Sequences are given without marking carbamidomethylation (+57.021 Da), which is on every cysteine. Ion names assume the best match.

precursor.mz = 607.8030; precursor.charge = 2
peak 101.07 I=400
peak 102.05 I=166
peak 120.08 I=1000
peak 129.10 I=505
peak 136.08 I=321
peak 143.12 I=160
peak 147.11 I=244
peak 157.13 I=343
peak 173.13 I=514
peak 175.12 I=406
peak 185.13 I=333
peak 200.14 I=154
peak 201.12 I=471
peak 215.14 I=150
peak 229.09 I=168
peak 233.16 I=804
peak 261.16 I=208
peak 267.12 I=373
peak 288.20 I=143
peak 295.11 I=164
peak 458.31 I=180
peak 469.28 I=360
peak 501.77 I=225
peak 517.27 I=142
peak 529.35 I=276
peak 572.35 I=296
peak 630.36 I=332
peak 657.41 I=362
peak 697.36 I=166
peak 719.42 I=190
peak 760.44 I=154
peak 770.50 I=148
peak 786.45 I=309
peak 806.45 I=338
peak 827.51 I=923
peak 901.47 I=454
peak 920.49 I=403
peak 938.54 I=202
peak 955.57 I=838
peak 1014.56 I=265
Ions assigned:
120.08 imm F
175.12 y1
267.12 a2
288.20 y2
295.11 b2
572.35 y5
719.42 y6
806.45 y7
920.49 y8
What it could be:
#1 M[+15.9949]FNSFGNILR (99%)
Modified residues: oxidation on M1
Chemical formula: C54H83N15O15S
Calculated monoisotopic mass: 1213.5914 Da
Precursor mass error: +0.1 ppm
Share of listed intensity explained: 24%
Bond coverage: 6 of 9
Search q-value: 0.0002
Protein match: Chorismate synthase (aroC, A0A6N2RBV6)
Protein positions: 1-10
Observed mass: 1213.591 Da
Order not shown by the fragments: M1-F2, G6-I8

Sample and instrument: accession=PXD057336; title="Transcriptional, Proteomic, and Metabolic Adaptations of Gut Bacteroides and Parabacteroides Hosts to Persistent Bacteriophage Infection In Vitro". Proteins were digested with trypsin. The instrument was Orbitrap Exploris 480, and the fragmentation method was HCD.